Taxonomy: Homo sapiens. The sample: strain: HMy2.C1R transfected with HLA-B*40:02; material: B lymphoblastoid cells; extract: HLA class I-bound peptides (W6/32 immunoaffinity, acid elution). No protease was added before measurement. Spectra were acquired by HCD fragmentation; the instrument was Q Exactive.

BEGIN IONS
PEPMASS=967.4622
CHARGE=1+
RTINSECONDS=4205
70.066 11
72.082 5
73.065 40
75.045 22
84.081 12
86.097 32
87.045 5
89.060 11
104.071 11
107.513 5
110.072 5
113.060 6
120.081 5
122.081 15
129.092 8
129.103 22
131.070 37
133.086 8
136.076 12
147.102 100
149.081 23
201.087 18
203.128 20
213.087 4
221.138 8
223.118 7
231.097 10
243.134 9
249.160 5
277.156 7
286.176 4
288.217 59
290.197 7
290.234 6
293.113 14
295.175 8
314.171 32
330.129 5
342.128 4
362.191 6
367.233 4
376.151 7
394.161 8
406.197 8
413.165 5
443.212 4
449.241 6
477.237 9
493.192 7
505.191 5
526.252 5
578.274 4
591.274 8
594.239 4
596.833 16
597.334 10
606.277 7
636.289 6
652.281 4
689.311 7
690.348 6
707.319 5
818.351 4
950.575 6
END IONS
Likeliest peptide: AEIYETEL
Probability: 99%
Close rivals: none
Error: +0.3 ppm
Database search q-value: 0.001
Precursor neutral mass: 966.455 Da
Order not shown by the fragments: A1-E2, E7-L8
Matched peaks:
86.097,L/I immonium
136.076,Y immonium
201.087,b2
243.134,y2-H2O
286.176,a3
314.171,b3
362.191,y3
449.241,a4
477.237,b4
606.277,b5
636.289,y5-H2O
689.311,b6-H2O
707.319,b6
818.351,b7-H2O